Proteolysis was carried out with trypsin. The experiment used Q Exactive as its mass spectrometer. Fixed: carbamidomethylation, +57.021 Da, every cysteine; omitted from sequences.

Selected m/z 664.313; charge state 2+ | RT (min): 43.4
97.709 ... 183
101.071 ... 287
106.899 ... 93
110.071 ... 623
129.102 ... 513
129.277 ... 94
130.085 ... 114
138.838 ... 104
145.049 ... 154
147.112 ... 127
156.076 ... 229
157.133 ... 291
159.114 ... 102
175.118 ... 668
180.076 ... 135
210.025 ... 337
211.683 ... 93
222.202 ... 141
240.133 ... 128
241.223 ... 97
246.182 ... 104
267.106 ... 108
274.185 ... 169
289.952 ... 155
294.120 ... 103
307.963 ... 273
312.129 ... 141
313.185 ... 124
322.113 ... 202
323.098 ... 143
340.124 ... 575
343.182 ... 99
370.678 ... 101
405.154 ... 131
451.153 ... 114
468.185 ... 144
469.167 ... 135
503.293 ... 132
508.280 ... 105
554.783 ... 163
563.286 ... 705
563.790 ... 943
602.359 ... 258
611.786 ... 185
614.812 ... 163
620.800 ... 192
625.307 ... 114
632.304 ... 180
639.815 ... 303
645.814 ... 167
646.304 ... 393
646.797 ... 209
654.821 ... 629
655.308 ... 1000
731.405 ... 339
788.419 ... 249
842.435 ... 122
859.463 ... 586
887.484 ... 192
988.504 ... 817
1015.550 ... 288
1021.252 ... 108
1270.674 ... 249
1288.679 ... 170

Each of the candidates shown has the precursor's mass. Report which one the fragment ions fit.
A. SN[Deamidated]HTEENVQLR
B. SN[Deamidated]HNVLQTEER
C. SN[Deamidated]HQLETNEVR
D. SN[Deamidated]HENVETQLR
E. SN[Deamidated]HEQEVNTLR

E

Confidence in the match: very high, 99%
Marked peaks: imm Q at 101.071, imm H at 110.071, y1 at 175.118, a3 at 312.129, b3-18 at 322.113, b3-17 at 323.098, b3 at 340.124, b4-18 at 451.153, b4 at 469.167, y4 at 503.293, y9^2 at 563.286, y9^2 isotope at 563.790, y5 at 602.359, y10^2 at 620.800, precursor-18^2 at 655.308, y6 at 731.405, y7-17 at 842.435, y7 at 859.463, y8 at 988.504